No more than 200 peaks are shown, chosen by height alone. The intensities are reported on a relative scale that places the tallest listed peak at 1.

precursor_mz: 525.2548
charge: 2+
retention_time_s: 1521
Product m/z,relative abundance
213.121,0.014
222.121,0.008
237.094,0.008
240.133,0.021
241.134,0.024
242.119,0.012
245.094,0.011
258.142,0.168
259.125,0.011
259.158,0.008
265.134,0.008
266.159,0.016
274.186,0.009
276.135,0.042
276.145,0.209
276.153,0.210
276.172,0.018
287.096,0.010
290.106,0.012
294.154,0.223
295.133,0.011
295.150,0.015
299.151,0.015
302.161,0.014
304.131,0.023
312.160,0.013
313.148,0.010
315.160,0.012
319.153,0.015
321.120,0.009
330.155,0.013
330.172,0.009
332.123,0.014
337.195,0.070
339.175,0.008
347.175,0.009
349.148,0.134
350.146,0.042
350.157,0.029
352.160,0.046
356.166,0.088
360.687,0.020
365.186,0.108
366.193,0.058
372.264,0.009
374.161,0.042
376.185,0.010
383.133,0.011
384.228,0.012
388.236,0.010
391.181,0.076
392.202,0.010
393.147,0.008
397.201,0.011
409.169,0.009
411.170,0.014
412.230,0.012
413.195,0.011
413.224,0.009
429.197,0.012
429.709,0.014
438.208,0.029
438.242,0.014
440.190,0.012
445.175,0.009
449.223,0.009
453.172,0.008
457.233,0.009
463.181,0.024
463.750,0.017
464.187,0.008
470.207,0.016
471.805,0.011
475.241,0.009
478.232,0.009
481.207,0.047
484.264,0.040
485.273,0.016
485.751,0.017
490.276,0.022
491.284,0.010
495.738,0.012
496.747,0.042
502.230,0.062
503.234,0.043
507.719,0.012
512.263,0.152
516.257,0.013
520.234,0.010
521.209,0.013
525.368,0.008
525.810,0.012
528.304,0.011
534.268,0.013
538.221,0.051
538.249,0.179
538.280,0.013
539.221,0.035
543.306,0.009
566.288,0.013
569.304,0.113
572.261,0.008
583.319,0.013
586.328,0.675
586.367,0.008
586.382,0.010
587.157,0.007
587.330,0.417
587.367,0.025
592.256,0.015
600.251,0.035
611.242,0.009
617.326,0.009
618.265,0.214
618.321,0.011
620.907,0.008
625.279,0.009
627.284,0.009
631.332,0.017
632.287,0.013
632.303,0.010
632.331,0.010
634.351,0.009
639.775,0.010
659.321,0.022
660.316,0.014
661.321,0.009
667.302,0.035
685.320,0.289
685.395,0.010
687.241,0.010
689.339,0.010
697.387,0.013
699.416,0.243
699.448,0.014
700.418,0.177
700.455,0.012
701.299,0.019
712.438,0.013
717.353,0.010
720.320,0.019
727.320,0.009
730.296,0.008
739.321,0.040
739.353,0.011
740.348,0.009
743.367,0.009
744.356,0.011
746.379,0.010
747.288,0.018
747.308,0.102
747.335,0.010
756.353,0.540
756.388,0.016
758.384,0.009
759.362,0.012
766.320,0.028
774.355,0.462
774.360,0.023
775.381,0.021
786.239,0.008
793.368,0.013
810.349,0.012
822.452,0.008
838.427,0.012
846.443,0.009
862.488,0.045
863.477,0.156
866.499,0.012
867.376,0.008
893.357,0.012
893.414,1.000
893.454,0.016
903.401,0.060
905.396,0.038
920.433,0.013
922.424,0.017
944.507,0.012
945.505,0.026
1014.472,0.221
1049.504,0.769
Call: GVHAFFDEK (confidence 0.99)
Chemical formula: C49H68N12O14; Calculated monoisotopic mass: 1048.4978 Da; Precursor error: -2.6 ppm; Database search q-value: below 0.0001; Protein: Glutamate dehydrogenase/leucine dehydrogenase (CCNA_02164, A0A0H3CBC2); Position in protein: 14-22; Taxon: Caulobacter vibrioides; Peptide ends: one end was not made by the enzyme; Residues the ladder does not order: none
Marked peaks:
- y7, 893.414
- parent, 1049.504
- y6, 756.353
- b7, 774.355
- y5, 685.320
- b3, 294.154
- y2, 276.153
- b3-H2O, 276.145
- y4, 538.249
- y2-H2O, 258.142
- b5, 512.263
- b4, 365.186
- y3, 391.181
- a4, 337.195
- b8, 903.401
- b4 isotope, 366.193
- AFFD internal, 481.207
- y3-NH3, 374.161
- y8++, 496.747
- y6-NH3, 739.321
- a5, 484.264
- y5-H2O, 667.302
- y7-H2O++, 438.208
- b6, 659.321
- a6, 631.332
- a3, 266.159
- parent-H2O++, 516.257
- y2-NH3, 259.125
- y4-H2O, 520.234
- a6 isotope, 632.331
- b4-H2O, 347.175
- b6++, 330.172

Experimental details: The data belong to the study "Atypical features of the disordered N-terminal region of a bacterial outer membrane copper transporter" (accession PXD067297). In terms of species, the sample is from Caulobacter vibrioides NA1000. Recorded for this sample: strain: NA1000; medium: PYE. The digestion used trypsin. Mass spectrometer used: timsTOF Pro.